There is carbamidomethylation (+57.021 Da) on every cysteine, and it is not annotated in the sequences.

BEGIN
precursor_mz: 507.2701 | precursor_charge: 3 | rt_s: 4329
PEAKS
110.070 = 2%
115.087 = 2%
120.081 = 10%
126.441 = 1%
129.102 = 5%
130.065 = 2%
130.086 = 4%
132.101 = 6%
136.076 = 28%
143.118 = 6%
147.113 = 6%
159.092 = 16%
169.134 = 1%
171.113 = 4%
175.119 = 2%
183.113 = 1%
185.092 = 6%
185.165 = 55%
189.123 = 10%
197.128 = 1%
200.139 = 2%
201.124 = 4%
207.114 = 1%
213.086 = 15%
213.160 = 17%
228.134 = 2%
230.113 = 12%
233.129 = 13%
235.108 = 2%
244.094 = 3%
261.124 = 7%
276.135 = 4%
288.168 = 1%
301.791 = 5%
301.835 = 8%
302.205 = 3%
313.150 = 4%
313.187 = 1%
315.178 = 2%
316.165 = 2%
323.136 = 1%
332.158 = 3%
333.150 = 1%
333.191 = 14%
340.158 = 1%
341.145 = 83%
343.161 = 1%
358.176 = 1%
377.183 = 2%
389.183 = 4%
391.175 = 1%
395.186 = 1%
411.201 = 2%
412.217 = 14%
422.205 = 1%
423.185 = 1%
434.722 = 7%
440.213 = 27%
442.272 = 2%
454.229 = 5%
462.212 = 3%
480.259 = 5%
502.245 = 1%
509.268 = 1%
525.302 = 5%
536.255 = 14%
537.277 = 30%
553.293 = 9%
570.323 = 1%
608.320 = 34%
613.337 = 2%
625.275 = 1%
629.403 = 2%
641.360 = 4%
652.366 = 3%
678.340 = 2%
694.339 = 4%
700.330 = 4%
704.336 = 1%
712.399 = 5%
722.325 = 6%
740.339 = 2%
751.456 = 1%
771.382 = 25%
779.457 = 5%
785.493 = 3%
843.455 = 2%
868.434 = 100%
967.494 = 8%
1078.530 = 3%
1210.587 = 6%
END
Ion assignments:
868.43	y7
341.15	int PDQ
185.17	a2
608.32	y5
537.28	y4
136.08	immonium Y
440.21	int VPDQ
771.38	y6
213.16	b2
159.09	immonium W
213.09	int PD
333.19	y2
233.13	int PY-CO
120.08	immonium F
553.29	b5
967.49	y8
261.12	int PY
434.72	y7^2+
1210.59	y10
722.33	int PYAGFW
185.09	int PD-CO
147.11	y1
525.30	a5
129.10	y1-H2O
480.26	y3
389.18	int PYAG
700.33	int PDQVPY
130.09	y1-NH3
276.14	int AGF
462.21	int AGFW
244.09	int DQ
332.16	int PYA
652.37	b6
1078.53	y9-NH3
200.14	int QV-CO
228.13	int QV
235.11	int YA
316.17	y2-NH3
169.13	int VP-CO
343.16	int DQV
197.13	int VP
207.11	int YA-CO
391.18	int GFW
Interpretation: LVPDQVPYAGFWK (prob. 0.99)
Modified residues: none
Monoisotopic mass: 1518.7871 Da
Mass error: +0.9 ppm
Matched intensity: 78%
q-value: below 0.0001
Protein: BSD domain-containing protein (SMACR_06329, A0A8S8ZWI4)
Protein positions: 297-309
Taxon: Sordaria macrospora
Order not shown by the fragments: L1-V2, D4-Q5

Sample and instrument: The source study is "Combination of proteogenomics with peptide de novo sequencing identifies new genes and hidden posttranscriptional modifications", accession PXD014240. Sample from Sordaria macrospora. Sample details: strain: R19027 (wild type); genotype: wild type; genome: PRJNA391581; material: mycelium; time: 7 days; medium: BMM liquid medium; method: trypsin digestion, pH 8. The proteins had been digested by trypsin.